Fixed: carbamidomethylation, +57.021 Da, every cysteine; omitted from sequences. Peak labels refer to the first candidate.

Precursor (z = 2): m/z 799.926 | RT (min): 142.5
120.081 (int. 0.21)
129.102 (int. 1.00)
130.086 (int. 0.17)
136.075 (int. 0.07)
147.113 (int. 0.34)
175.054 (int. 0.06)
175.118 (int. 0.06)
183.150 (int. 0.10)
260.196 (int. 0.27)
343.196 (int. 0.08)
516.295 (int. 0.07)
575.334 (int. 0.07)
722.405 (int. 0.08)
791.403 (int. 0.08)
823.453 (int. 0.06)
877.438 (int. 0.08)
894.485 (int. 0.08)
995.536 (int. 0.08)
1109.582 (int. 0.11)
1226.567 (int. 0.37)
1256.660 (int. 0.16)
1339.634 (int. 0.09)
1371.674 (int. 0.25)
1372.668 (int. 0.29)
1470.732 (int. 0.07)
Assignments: 120.081 (imm(F)) | 129.102 (y1-H2O) | 130.086 (y1-NH3) | 147.113 (y1) | 260.196 (y2) | 343.196 (b3) | 575.334 (y5) | 722.405 (y6) | 791.403 (parent-NH3 2+) | 823.453 (y7) | 877.438 (b8) | 894.485 (y8) | 995.536 (y9) | 1109.582 (y10) | 1226.567 (b11) | 1256.660 (y11) | 1339.634 (b12) | 1371.674 (y12) | 1372.668 (y12 M+1) | 1470.732 (y13)
Proposed peptide: KVDFNTATFSDILK - firm
Formula: C73H115N17O23
Theoretical neutral mass: 1597.8352 Da
Explained intensity: 92%
Bond coverage: 12 of 13
Residues the ladder does not order: S10-D11

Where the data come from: Proteins were subjected to digestion with trypsin. The measurements were made on Q Exactive.